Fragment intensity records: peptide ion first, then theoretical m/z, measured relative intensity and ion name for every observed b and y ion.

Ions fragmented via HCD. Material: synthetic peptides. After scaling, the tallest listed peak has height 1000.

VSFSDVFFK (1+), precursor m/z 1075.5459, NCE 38
mz=147.113 int=732 <y1>
mz=187.108 int=526 <b2>
mz=294.181 int=1000 <y2>
mz=334.176 int=196 <b3>
mz=421.208 int=371 <b4>
mz=441.250 int=680 <y3>
mz=536.235 int=701 <b5>
mz=540.318 int=217 <y4>
mz=742.377 int=52 <y6>

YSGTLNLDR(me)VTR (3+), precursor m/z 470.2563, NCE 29
mz=175.119 int=30 <y1>
mz=251.103 int=70 <b2>
mz=273.180 int=70 <y4^2>
mz=444.257 int=70 <y7^2>
mz=500.799 int=90 <y8^2>
mz=545.352 int=20 <y4>
mz=551.322 int=80 <y9^2>
mz=579.833 int=820 <y10^2>
mz=623.349 int=1000 <y11^2>

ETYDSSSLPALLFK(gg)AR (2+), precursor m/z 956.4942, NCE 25
mz=175.119 int=20 <y1>
mz=231.098 int=20 <b2>
mz=246.156 int=30 <y2>
mz=488.294 int=40 <y3>
mz=509.188 int=30 <b4>
mz=515.314 int=20 <y8^2>
mz=596.220 int=30 <b5>
mz=635.362 int=80 <y4>
mz=683.252 int=10 <b6>
mz=748.446 int=100 <y5>
mz=759.917 int=20 <y13^2>
mz=770.284 int=20 <b7>
mz=841.449 int=20 <y14^2>
mz=861.531 int=40 <y6>
mz=883.368 int=60 <b8>
mz=932.568 int=30 <y7>
mz=1029.620 int=1000 <y8>
mz=1142.704 int=90 <y9>
mz=1164.542 int=10 <b11>
mz=1229.736 int=90 <y10>
mz=1316.769 int=80 <y11>
mz=1403.801 int=50 <y12>
mz=1518.828 int=30 <y13>

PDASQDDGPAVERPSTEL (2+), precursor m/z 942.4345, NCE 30
mz=132.102 int=89 <y1>
mz=213.087 int=645 <b2>
mz=261.145 int=44 <y2>
mz=284.124 int=622 <b3>
mz=371.156 int=267 <b4>
mz=499.215 int=133 <b5>
mz=546.277 int=233 <y5>
mz=614.242 int=322 <b6>
mz=702.378 int=322 <y6>
mz=729.269 int=322 <b7>
mz=786.290 int=67 <b8>
mz=812.366 int=100 <b16^2>
mz=831.421 int=556 <y7>
mz=876.887 int=178 <b17^2>
mz=930.489 int=267 <y8>
mz=954.380 int=78 <b10>
mz=1001.526 int=78 <y9>
mz=1053.448 int=67 <b11>
mz=1098.579 int=411 <y10>
mz=1155.600 int=1000 <y11>
mz=1270.627 int=400 <y12>
mz=1338.592 int=100 <b13>
mz=1385.654 int=355 <y13>
mz=1513.713 int=133 <y14>
mz=1600.745 int=133 <y15>
mz=1671.782 int=56 <y16>

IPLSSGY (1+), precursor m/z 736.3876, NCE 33
mz=182.081 int=460 <y1>
mz=211.144 int=610 <b2>
mz=239.103 int=430 <y2>
mz=326.135 int=720 <y3>
mz=411.260 int=1000 <b4>
mz=498.292 int=430 <b5>
mz=555.314 int=130 <b6>
mz=623.304 int=170 <y6>

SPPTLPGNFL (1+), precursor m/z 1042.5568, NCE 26
mz=185.092 int=20 <b2>
mz=383.193 int=50 <b4>
mz=496.277 int=220 <b5>
mz=547.287 int=1000 <y5>
mz=593.329 int=20 <b6>
mz=650.351 int=20 <b7>
mz=660.372 int=110 <y6>
mz=764.394 int=50 <b8>
mz=858.472 int=100 <y8>
mz=911.462 int=100 <b9>
mz=955.525 int=80 <y9>

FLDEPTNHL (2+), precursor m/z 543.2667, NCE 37
mz=132.102 int=60 <y1>
mz=261.160 int=290 <b2>
mz=269.161 int=870 <y2>
mz=291.156 int=60 <y5^2>
mz=376.187 int=240 <b3>
mz=383.204 int=310 <y3>
mz=484.251 int=170 <y4>
mz=581.304 int=1000 <y5>
mz=710.347 int=70 <y6>
mz=825.374 int=420 <y7>
mz=938.458 int=90 <y8>

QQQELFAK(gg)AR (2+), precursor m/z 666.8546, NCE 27
mz=175.119 int=120 <y1>
mz=246.156 int=180 <y2>
mz=257.124 int=170 <b2>
mz=385.183 int=50 <b3>
mz=488.294 int=230 <y3>
mz=514.226 int=40 <b4>
mz=559.331 int=570 <y4>
mz=706.399 int=1000 <y5>
mz=819.484 int=490 <y6>
mz=948.526 int=400 <y7>
mz=1076.585 int=550 <y8>

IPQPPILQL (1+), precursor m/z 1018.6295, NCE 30
mz=211.144 int=40 <b2>
mz=260.160 int=20 <y2>
mz=339.203 int=40 <b3>
mz=436.255 int=60 <b4>
mz=533.308 int=40 <b5>
mz=583.381 int=40 <y5>
mz=646.392 int=110 <b6>
mz=680.434 int=1000 <y6>
mz=759.476 int=70 <b7>
mz=808.493 int=20 <y7>
mz=887.535 int=50 <b8>
mz=905.545 int=50 <y8>

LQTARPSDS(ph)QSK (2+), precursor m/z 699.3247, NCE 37
mz=147.113 int=560 <y1>
mz=234.145 int=1000 <y2>
mz=242.150 int=820 <b2>
mz=343.198 int=120 <b3>
mz=570.336 int=600 <b5>
mz=869.448 int=850 <b8>

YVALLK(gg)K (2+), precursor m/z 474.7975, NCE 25
mz=147.113 int=10 <y1>
mz=263.139 int=330 <b2>
mz=334.176 int=100 <b3>
mz=343.732 int=20 <y5^2>
mz=389.251 int=70 <y2>
mz=393.266 int=10 <y6^2>
mz=447.260 int=20 <b4>
mz=502.335 int=140 <y3>
mz=615.419 int=130 <y4>
mz=686.456 int=1000 <y5>
mz=785.524 int=70 <y6>